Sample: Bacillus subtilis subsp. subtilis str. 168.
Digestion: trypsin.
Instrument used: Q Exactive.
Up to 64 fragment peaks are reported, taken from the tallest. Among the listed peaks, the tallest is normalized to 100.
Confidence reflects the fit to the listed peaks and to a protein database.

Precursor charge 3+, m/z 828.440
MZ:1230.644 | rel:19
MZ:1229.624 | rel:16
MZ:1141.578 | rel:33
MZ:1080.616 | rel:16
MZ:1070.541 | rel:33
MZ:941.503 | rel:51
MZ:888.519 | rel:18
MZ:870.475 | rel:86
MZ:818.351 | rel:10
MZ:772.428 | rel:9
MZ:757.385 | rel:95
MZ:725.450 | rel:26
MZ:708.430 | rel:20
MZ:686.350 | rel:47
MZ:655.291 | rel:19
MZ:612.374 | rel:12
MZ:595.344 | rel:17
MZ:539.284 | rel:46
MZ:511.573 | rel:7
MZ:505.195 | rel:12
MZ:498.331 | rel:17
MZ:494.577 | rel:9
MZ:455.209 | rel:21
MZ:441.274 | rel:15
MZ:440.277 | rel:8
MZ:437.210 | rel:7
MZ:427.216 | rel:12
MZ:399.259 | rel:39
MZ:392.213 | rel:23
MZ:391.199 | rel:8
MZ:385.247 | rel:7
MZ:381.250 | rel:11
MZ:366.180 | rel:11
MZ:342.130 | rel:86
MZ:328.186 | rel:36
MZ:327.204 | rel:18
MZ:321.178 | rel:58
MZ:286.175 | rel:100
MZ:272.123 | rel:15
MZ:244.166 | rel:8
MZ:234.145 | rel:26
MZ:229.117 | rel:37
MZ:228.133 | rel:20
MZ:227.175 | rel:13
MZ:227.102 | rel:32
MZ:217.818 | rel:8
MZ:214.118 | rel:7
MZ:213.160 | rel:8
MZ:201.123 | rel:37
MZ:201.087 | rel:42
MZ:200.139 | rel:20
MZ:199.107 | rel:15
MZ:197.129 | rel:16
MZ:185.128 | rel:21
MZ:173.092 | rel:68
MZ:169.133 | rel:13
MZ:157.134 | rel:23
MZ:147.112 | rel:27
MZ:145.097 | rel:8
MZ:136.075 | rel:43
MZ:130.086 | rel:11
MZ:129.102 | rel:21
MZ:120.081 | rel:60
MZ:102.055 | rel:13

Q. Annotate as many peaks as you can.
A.
* 147.112 = y1
* 234.145 = y2
* 321.178 = y3
* 392.213 = y4
* 539.284 = y5
* 686.350 = y6
* 757.385 = y7
* 870.475 = y8
* 941.503 = y9
* 1070.541 = y10
* 1141.578 = y11
* 173.092 = b2
* 286.175 = b3
* 399.259 = b4
* 498.331 = b5
* 612.374 = b6
* 725.450 = b7
* 888.519 = b8
* 1229.624 = b11
* 129.102 = y1-H2O
* 130.086 = y1-NH3
* 381.250 = b4-H2O
* 595.344 = b6-NH3
* 708.430 = b7-NH3
* 145.097 = a2
* 157.134 = internal AL-CO
* 185.128 = internal AL
* 199.107 = internal PE-CO
* 200.139 = internal NI-CO
* 201.087 = internal AE
* 201.123 = internal DI-CO
* 213.160 = internal LV
* 214.118 = internal VN
* 227.102 = internal PE
* 227.175 = internal LL
* 228.133 = internal NI
* 229.117 = internal DI
* 272.123 = internal AEA
* 327.204 = internal LVN
* 342.130 = internal PED
* 366.180 = internal AFF
* 391.199 = internal NIY
* 505.195 = internal YPED
* 655.291 = internal PEDIAE
* 102.055 = immonium E
* 120.081 = immonium F
* 136.075 = immonium Y

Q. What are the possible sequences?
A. TALLVNIYPEDIAEAIAFFASSK [firm]

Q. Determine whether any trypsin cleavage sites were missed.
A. No site was missed.

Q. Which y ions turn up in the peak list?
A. y1, y2, y3, y4, y5, y6, y7, y8, y9, y10 and y11.

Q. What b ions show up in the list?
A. b2, b3, b4, b5, b6, b7, b8 and b11.